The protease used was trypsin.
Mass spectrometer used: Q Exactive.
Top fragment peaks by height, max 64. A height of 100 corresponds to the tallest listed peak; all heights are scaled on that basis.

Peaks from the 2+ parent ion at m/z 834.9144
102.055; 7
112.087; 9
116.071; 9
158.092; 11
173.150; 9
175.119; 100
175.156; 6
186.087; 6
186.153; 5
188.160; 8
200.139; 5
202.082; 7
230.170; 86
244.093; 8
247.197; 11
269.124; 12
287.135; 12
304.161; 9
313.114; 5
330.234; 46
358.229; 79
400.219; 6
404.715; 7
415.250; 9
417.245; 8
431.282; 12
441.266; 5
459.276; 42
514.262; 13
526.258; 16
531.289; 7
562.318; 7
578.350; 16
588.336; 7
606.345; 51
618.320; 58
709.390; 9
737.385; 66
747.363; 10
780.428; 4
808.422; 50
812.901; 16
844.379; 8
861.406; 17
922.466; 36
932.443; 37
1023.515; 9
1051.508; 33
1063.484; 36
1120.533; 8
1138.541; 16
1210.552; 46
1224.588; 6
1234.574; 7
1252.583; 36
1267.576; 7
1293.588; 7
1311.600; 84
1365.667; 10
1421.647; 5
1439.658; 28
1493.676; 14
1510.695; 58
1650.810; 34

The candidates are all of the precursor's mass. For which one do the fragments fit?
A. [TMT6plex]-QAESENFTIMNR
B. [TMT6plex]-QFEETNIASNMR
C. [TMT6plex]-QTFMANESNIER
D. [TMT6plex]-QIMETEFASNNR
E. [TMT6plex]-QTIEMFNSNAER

C. b and y ions matched in the spectrum: 3 for A, 3 for B, 21 for C, 3 for D and 7 for E.

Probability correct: 0.99
Explained peaks:
imm(E) 102.06
imm(R-NH3) 112.09
y1-NH3+ 158.09
y1+ 175.12
int(AN) 186.09
int(SN) 202.08
whole tag 230.17
int(NE) 244.09
y2-NH3+ 287.14
y2+ 304.16
a1+ 330.23
b1+ 358.23
y3-NH3+ 400.22
y3+ 417.25
a2+ 431.28
b2-H2O+ 441.27
b2+ 459.28
y4-NH3+ 514.26
y4+ 531.29
a3+ 578.35
b3-H2O+ 588.34
b3+ 606.35
y5+ 618.32
a4+ 709.39
b4+ 737.39
y6+ 747.36
a5+ 780.43
b5+ 808.42
y7-NH3+ 844.38
y7+ 861.41
b6+ 922.47
y8+ 932.44
a7+ 1023.52
b7+ 1051.51
y9+ 1063.48
b8-H2O+ 1120.53
b8+ 1138.54
y10+ 1210.55
a9+ 1224.59
b9-H2O+ 1234.57
b9+ 1252.58
y11-H2O+ 1293.59
y11+ 1311.60
b10+ 1365.67